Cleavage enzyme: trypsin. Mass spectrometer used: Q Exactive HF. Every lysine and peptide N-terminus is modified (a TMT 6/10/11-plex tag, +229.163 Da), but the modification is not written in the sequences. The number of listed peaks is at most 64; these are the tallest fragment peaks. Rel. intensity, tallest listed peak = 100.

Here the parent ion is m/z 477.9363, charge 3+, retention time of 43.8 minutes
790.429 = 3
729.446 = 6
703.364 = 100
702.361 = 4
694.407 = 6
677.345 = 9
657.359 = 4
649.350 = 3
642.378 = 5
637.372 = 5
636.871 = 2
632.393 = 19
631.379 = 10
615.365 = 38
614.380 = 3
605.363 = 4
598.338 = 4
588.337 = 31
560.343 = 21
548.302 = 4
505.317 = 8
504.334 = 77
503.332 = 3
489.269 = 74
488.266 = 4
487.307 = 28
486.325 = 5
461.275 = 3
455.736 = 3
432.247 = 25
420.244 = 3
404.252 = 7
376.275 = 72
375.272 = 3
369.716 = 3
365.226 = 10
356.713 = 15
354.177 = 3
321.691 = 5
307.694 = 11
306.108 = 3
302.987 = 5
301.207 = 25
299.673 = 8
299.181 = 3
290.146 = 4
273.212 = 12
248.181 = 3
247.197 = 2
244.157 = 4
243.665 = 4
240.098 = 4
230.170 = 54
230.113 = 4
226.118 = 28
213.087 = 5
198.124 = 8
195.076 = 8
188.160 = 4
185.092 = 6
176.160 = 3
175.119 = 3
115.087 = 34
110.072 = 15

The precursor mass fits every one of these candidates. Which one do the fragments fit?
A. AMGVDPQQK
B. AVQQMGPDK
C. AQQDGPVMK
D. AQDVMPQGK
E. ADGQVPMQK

A - AMGVDPQQK. In terms of matched b and y ions, the counts are 10 for A, 2 for B, 2 for C, 2 for D and 3 for E.

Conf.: high, 99%
Fragment matches: 185.092 = int(DP-28); 198.124 = int(PQ-28); 213.087 = int(DP); 226.118 = int(PQ); 230.170 = cleaved tag; 244.157 = y2-17(2+); 273.212 = a1; 301.207 = b1; 354.177 = int(PQQ); 356.713 = y4-17(2+); 365.226 = y4(2+); 376.275 = y1; 404.252 = a2; 432.247 = b2; 461.275 = a3; 486.325 = y2-18; 487.307 = y2-17; 489.269 = b3; 504.334 = y2; 560.343 = a4; 588.337 = b4; 614.380 = y3-18; 615.365 = y3-17; 632.393 = y3; 703.364 = b5; 729.446 = y4